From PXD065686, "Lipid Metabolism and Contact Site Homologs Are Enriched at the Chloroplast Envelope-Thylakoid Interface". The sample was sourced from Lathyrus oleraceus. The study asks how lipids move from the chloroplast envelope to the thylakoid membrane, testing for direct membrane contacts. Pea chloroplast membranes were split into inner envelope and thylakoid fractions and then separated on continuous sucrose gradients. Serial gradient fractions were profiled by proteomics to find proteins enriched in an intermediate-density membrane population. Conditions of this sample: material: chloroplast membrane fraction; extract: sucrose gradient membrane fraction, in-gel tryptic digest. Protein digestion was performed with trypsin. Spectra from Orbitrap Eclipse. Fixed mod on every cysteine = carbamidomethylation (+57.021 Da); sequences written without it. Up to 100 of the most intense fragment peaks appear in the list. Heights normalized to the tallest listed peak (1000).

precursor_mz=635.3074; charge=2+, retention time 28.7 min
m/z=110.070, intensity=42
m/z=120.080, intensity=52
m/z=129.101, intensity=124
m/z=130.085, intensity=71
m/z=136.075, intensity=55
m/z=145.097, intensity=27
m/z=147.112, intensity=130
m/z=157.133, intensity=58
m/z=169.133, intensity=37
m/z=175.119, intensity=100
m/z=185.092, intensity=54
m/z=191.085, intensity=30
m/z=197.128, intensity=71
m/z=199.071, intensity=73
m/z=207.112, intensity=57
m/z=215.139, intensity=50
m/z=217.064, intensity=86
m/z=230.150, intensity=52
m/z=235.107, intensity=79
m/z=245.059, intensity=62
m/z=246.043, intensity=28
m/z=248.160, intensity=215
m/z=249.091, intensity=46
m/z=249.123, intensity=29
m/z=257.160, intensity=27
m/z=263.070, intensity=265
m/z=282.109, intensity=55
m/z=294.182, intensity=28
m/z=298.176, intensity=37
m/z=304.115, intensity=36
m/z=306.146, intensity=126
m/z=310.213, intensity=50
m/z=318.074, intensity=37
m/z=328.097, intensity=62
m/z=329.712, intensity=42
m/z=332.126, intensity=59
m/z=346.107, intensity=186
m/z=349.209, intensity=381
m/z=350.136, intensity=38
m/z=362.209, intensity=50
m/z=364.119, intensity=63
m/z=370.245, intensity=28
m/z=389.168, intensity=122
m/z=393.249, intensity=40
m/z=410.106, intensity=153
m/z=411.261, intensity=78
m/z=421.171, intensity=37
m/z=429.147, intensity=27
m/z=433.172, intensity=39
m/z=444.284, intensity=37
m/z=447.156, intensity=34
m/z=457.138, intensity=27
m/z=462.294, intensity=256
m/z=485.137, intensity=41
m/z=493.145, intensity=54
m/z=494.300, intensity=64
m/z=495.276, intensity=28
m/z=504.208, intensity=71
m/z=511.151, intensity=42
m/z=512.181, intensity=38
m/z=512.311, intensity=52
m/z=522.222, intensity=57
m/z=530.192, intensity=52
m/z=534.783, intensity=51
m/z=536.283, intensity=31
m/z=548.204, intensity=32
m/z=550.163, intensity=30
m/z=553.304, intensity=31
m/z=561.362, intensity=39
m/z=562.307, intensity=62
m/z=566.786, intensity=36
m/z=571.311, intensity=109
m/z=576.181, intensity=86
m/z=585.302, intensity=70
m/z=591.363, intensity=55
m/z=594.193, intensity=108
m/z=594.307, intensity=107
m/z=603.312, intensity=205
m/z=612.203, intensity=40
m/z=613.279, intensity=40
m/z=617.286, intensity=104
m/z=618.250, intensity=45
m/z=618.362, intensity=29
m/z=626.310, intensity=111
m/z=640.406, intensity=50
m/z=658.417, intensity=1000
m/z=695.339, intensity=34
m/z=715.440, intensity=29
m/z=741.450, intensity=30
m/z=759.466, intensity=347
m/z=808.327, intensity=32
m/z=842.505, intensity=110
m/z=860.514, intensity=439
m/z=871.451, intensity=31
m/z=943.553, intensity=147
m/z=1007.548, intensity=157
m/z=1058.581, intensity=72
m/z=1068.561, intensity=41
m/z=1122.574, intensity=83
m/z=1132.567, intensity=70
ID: M(ox)DM(ox)TTPVLTTK (prob. 99%)
Formula: C52H92N12O20S2; Calculated mass: 1268.5992 Da; Error: +0.8 ppm; Share of listed intensity explained: 66%; Bonds covered: 10 of 10; Species: Pisum sativum; Stretches of unproven order: none
Assignments: {"y1-H2O": 129.101, "y1-NH3": 130.085, "y1": 147.112, "int PV-CO": 169.133, "int PV": 197.128, "b2-CH4SO": 199.071, "int LT": 215.139, "y2-H2O": 230.150, "b2-H2O": 245.059, "y2": 248.160, "int M(ox)T": 249.091, "b2": 263.070, "int TPV": 298.176, "int PVL": 310.213, "y6++": 329.712, "b3-CH4SO": 346.107, "y3": 349.209, "int M(ox)TT": 350.136, "int DM(ox)T": 364.119, "b3": 410.106, "int TPVL": 411.261, "y4-H2O": 444.284, "b4-CH4SO": 447.156, "y4": 462.294, "b4-H2O": 493.145, "y9-H2O++": 495.276, "b4": 511.151, "int PVLTT": 512.311, "b5-CH4SO": 548.204, "y5": 561.362, "b5-H2O": 594.193, "precursor-CH4SO++": 603.312, "b5": 612.203, "precursor-H2O++": 626.310, "y6-H2O": 640.406, "y6": 658.417, "y7-H2O": 741.450, "y7": 759.466, "b7": 808.327, "y8-H2O": 842.505, "y8": 860.514, "y9-CH4SO": 943.553, "y9": 1007.548, "y10-CH4SO": 1058.581, "y10": 1122.574}